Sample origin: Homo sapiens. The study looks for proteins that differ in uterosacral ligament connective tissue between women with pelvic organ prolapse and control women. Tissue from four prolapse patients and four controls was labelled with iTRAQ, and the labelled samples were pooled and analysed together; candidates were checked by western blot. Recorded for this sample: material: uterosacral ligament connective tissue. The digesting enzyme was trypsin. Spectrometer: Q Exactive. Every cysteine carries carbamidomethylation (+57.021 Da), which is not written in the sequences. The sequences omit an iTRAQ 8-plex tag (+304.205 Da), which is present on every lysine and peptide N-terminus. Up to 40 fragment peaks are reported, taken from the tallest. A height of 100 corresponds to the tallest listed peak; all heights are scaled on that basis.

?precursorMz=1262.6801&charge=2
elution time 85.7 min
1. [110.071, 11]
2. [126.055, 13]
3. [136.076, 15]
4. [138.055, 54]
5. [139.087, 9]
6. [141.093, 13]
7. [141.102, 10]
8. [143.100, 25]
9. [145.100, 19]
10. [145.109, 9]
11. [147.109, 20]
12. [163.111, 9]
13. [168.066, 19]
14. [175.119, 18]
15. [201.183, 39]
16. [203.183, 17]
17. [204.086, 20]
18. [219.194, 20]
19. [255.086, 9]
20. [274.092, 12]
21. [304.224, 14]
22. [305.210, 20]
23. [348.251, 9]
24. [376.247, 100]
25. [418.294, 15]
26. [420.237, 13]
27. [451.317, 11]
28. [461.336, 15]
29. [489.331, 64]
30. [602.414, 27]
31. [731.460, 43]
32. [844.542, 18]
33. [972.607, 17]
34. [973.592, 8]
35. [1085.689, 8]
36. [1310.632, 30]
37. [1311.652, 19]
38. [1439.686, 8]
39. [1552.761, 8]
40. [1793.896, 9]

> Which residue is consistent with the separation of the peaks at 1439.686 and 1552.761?
The gap amounts to 113.075; the matching residue is leucine or isoleucine (L/I) at residue mass 113.084.

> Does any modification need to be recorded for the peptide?
No, nothing to report.

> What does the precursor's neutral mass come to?
2523.346 Da, i.e. (m/z − 1.00728) × 2.

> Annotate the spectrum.
m/z 136.076: imm. Y
m/z 175.119: y1+
m/z 305.210: intact tag
m/z 348.251: a1+
m/z 376.247: b1+
m/z 461.336: a2+
m/z 489.331: b2+
m/z 602.414: b3+
m/z 731.460: b4+
m/z 844.542: b5+
m/z 972.607: b6+
m/z 1085.689: b7+
m/z 1310.632: y10+
m/z 1439.686: y11+
m/z 1552.761: y12+
m/z 1793.896: y14+

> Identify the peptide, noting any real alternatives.
ALLELQLEPEELYQTFQR
Reliability: 99%

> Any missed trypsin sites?
It has none.

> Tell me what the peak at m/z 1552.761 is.
It is y12+ at m/z 1552.761: the last 12 residues (LEPEELYQTFQR), charge 1+.